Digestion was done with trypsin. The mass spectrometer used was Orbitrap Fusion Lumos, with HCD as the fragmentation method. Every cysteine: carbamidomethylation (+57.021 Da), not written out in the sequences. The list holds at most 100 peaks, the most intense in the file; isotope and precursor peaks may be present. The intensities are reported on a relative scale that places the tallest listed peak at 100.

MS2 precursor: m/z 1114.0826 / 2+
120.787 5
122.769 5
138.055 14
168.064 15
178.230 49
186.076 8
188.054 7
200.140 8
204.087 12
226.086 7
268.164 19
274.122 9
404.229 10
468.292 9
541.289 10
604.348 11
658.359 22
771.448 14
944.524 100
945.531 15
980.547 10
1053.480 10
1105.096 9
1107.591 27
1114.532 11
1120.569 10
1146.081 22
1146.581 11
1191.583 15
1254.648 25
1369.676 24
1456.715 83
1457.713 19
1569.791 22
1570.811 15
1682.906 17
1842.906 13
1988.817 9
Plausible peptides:
* ATLVCLISDFYPGSVTVAWK (very high)
Explained intensity: 63%; Bonds covered: 10 of 19; Precursor neutral mass: 2226.151 Da
Fragment annotation: b3-H2O (268.164), internal CL (274.122), y3 (404.229), y5 (604.348), b6 (658.359), b7 (771.448), y9 (944.524), y9 isotope (945.531), y10 (1107.591), b10 (1120.569), y11 (1254.648), y12 (1369.676), y13 (1456.715), y13 isotope (1457.713), y14 (1569.791), y15 (1682.906), y16 (1842.906)